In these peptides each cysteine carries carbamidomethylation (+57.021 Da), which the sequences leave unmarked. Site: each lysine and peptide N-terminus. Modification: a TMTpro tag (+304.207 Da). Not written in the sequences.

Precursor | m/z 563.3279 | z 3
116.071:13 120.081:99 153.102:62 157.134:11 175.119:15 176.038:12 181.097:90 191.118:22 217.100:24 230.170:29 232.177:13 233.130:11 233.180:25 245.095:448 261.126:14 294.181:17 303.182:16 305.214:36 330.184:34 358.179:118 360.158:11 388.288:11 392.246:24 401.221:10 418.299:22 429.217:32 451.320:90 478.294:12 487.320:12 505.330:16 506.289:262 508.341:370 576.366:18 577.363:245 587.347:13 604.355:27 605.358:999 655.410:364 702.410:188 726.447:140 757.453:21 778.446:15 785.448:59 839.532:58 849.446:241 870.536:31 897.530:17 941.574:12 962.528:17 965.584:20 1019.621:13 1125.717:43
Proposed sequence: SGGVPM(ox)LAFGK - 99%
Modified residues: oxidation on M6; Molecular formula: C64[13C]14H128N14[15N]4O20S; Theoretical neutral mass: 1686.9624 Da; Precursor mass error: -0.3 ppm; Intensity explained: 86%; Backbone bonds with an ion: 9 of 10; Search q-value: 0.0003; Organism: Python bivittatus; Neutral mass: 1686.962 Da
Annotation:
451.320,y1
508.341,y2
655.410,y3
726.447,y4
839.532,y5
392.246,b1
506.289,b3
605.358,b4
702.410,b5
849.446,b6
962.528,b7
1019.621,y7-64
587.347,b4-18
785.448,b6-64
478.294,a3
577.363,a4
217.100,internal PM(ox)-28
233.130,internal M(ox)L-28
245.095,internal PM(ox)
261.126,internal M(ox)L
358.179,internal PM(ox)L
429.217,internal PM(ox)LA
120.081,imm F
305.214,cleaved tag

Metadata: The sample derives from Python bivittatus. Digested with trypsin. Recorded on Q Exactive HF-X. Processing: isotope clusters collapsed and converted to charge 1; other peaks left as measured.